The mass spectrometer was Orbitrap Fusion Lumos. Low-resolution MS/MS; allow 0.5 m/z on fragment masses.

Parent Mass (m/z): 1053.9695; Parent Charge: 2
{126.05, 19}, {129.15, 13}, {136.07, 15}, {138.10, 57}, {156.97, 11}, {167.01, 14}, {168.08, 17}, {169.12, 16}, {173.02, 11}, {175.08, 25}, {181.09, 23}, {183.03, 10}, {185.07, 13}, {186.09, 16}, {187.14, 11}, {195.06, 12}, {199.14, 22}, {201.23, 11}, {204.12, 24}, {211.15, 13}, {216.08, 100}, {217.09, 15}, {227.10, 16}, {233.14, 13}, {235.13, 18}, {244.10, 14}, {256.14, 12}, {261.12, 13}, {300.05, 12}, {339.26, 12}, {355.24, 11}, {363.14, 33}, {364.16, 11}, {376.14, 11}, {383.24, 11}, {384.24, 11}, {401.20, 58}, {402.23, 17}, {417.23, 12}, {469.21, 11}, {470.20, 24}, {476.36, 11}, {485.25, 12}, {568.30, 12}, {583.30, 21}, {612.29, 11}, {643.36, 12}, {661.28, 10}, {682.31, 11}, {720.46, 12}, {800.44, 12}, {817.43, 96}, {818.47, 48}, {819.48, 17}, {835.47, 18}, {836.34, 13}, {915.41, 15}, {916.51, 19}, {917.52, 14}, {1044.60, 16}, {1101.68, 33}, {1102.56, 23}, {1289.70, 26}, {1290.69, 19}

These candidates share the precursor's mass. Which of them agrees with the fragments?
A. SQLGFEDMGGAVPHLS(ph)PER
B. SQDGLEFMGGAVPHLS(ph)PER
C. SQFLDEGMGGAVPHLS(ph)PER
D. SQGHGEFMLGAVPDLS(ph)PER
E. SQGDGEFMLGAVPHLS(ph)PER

SQFLDEGMGGAVPHLS(ph)PER, listed as C. The b and y ions that match come to 7 for A, 7 for B, 10 for C, 6 for D and 8 for E.

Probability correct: 0.99
Fragment assignments:
175.08 y1
401.20 y3
568.30 y4
915.41 y7
216.08 b2
363.14 b3
476.36 b4
470.20 y4-H3PO4
583.30 y5-H3PO4
817.43 y7-H3PO4
916.51 y8-H3PO4
1044.60 y10-H3PO4
1101.68 y11-H3PO4
199.14 b2-NH3
720.46 y6-H3PO4 or b6
1289.70 y13-H3PO4 or b13
364.16 b3 isotope
402.23 y3 isotope
818.47 y7-H3PO4 isotope
917.52 y8-H3PO4 isotope
1102.56 y11-H3PO4 isotope